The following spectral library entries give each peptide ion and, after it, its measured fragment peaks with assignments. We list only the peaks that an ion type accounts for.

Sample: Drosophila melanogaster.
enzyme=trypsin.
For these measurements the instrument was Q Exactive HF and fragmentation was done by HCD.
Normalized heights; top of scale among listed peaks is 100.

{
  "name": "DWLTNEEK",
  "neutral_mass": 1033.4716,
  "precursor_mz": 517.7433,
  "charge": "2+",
  "mz": [274.119, 733.376, 620.289, 302.114, 86.097, 284.103, 258.145, 387.191, 715.365, 276.155, 244.094, 405.199, 345.140],
  "rel_int": [100, 94, 81, 58, 33, 31, 12, 11, 10, 10, 10, 9, 8],
  "annotation": ["a2", "y6", "y5", "b2", "L/I immonium", "b2-H2O", "y2-H2O", "y3-H2O", "y6-H2O", "y2", "internal-NE", "y3", "internal-TNE"]
}
Confidence: confident, 99%

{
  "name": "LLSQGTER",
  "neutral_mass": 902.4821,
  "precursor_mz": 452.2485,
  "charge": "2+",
  "mz": [86.097, 677.323, 199.181, 74.061, 462.233, 227.176, 84.045, 175.120, 102.056, 590.290, 101.072, 304.165],
  "rel_int": [100, 59, 50, 28, 14, 13, 11, 10, 9, 8, 7, 5],
  "annotation": ["L/I immonium", "y6", "a2", "T immonium", "y4", "b2", "E-H2O immonium", "y1", "E immonium", "y5", "Q immonium", "y2"]
}
Confidence: confident, 99%

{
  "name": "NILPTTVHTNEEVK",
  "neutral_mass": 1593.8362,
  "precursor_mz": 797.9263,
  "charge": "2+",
  "mz": [1254.635, 228.135, 200.140, 856.413, 627.821, 684.363, 341.220, 1236.631, 1056.532, 1367.707, 719.363, 1157.576, 246.181, 147.113, 955.493, 129.102],
  "rel_int": [100, 52, 45, 20, 19, 15, 15, 12, 10, 9, 9, 6, 5, 5, 5, 4],
  "annotation": ["y11", "b2", "a2", "y7", "y11²⁺", "y12²⁺", "b3", "y11-H2O", "y9", "y12", "y6", "y10", "y2", "y1", "y8", "y1-H2O"]
}
Confidence: confident, 99%

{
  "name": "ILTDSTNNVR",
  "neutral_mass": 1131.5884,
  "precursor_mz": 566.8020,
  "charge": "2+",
  "mz": [906.429, 86.097, 199.181, 690.353, 805.384, 227.176, 1019.509, 215.139, 603.320, 501.251, 175.119, 197.129, 1001.498, 217.083, 328.223, 502.269, 189.087, 557.801, 388.231, 444.711, 199.073],
  "rel_int": [100, 63, 51, 36, 24, 21, 14, 9, 6, 4, 4, 4, 3, 3, 3, 3, 3, 3, 2, 2, 2],
  "annotation": ["y8", "L/I immonium", "a2", "y6", "y7", "b2", "y9", "internal-LT", "y5", "y9-H2O²⁺", "y1", "internal-LT-H2O", "y9-H2O", "internal-TD", "b3", "y4", "internal-ST", "precursor-H2O²⁺", "y3", "y8-H2O²⁺", "internal-TD-H2O"]
}
Confidence: confident, 99%